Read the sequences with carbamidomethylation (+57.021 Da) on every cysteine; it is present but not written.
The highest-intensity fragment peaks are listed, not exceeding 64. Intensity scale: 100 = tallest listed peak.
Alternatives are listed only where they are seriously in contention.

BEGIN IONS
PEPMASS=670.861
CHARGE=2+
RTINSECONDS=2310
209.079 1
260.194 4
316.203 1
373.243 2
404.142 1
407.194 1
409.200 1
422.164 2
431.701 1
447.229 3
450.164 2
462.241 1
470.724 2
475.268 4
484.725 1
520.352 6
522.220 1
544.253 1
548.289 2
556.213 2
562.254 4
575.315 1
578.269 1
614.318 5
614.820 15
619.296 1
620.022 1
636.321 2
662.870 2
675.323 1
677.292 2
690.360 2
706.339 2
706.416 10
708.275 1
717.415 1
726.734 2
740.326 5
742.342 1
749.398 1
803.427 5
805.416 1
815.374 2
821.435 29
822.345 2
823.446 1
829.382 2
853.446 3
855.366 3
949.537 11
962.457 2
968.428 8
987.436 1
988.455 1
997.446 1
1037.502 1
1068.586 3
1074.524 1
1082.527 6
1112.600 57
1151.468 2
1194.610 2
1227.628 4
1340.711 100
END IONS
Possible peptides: {"IDYKDADFLLK": "99%"}
Explained intensity: 72%; Backbone bonds with an ion: 10 of 10; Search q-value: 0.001; Protein's organism: Flavobacterium johnsoniae; Peptide ends: one end was not made by the enzyme; Stretches of unproven order: none
Fragment annotation:
ion	m/z
y2	260.194
y4	520.352
y6	706.416
y7	821.435
y8	949.537
y8²⁺	475.268
y9	1112.600
y10	1227.628
y10²⁺	614.318
b6	706.339
b8	968.428
b8²⁺	484.725
b10	1194.610
y7-H2O	803.427
y9-NH3²⁺	548.289
precursor	1340.711
internal DYK	407.194
internal DYKD	522.220

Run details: The material is from Flavobacterium johnsoniae. The protease here was trypsin. Tandem mass spectra were obtained on timsTOF Pro.